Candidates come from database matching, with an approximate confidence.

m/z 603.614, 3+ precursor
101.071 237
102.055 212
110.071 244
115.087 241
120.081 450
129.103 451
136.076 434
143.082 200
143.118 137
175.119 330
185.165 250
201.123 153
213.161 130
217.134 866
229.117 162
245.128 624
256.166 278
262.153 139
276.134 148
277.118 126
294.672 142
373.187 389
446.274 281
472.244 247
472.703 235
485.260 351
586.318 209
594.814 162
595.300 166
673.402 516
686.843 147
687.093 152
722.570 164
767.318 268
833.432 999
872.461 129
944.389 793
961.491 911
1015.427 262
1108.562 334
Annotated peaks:
mz,ion
944.389,y7
472.703,y7^2
1015.427,y8 +A
143.082,b2 +AA
256.166,b3 +L
129.103,y1-H2O
115.087,a2
102.055,Imm-E
110.071,Imm-H
120.081,Imm-F
136.076,Imm-Y
Candidates, best first: {"AALVEFYAPWC[+57.0215]GHC[+57.0215]K": "90%"}
Modifications: carbamidomethylation on C11 and carbamidomethylation on C14
Chemical formula: C83H117N21O21S2
Intensity explained: 30%
Bonds covered: 4 of 14
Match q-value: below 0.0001
Order taken from the database: V4-Y7, P9-K15

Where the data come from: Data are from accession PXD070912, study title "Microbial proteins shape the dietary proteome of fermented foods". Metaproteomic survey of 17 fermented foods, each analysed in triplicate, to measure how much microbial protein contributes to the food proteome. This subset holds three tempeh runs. The sample: material: tempeh; extract: SDS lysate, S-Trap tryptic peptides. The digestion used trypsin. The mass spectrometer used was Orbitrap Exploris 480, with HCD as the fragmentation method.